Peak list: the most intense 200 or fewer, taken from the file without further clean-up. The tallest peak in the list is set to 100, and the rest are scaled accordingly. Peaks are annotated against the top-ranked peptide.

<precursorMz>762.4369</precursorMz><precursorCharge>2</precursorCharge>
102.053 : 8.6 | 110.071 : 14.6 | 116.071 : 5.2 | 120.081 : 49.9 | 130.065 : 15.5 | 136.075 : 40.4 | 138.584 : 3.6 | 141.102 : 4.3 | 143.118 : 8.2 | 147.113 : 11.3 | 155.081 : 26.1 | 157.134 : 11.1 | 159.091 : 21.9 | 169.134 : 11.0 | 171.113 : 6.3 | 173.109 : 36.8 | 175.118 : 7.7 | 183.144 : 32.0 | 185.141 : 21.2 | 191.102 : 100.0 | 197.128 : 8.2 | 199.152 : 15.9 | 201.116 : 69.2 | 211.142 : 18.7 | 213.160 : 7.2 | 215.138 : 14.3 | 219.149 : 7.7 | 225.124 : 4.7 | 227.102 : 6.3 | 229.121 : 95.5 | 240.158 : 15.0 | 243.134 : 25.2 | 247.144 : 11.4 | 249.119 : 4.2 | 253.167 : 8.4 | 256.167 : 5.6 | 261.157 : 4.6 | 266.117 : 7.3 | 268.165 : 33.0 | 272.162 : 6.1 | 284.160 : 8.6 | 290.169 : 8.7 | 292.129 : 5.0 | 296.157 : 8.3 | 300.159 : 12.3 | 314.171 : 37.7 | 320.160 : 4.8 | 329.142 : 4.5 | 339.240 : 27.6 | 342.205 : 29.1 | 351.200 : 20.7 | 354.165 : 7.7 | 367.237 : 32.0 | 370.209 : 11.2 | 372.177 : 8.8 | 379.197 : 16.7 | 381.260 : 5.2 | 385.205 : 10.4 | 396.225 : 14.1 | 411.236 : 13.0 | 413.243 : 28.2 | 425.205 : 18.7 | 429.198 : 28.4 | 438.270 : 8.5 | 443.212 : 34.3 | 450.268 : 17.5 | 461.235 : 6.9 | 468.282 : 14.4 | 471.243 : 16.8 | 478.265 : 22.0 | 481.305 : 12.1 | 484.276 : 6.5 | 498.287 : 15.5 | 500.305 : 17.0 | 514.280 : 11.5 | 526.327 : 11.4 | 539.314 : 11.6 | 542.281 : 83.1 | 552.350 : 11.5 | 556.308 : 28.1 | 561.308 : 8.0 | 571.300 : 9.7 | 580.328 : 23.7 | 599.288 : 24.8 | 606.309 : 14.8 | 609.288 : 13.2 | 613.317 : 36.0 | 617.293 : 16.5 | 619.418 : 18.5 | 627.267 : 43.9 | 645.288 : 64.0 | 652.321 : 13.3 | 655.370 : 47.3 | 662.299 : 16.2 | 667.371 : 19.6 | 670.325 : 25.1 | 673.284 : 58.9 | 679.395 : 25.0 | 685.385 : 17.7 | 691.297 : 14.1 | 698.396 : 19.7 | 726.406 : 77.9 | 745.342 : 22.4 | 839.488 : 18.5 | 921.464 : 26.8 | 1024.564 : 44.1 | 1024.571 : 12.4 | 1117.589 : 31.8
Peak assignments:
  191.102 y2 +TA
  290.169 y3 +V
  500.305 y5 +PL
  685.385 y7 +QG
  229.121 b2 +VE
  342.205 b3 +I
  471.243 b4 +E
  542.281 b5 +A
  655.370 b6 +I
  726.406 b7 +A
  839.488 b8 +I
  1024.564 b10 +QG
  272.162 y3-H2O
  539.314 y6-H2O
  667.371 y7-H2O
  256.167 int. AIA
  268.165 int. GPL
  296.157 int. IEA-H2O
  314.171 int. IEA
  354.165 int. EIE-H2O
  370.209 int. AIQG
  372.177 int. EIE
  385.205 int. EAIA
  396.225 int. IQGP
  443.212 int. EIEA
Rank 1: VEIEAIAIQGPLVTA - almost certain
Modifications: none | Chemical formula: C69H118N16O22 | Monoisotopic mass: 1522.8607 Da | Matched intensity: 34% | Cleavages seen: 10 of 14 | Precursor neutral mass: 1522.859 Da | Termini: one end was not made by the enzyme | Order not fixed by the main ion series: V1-E2, Q9-G10, P11-L12, T14-A15

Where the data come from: Protein cleavage by trypsin.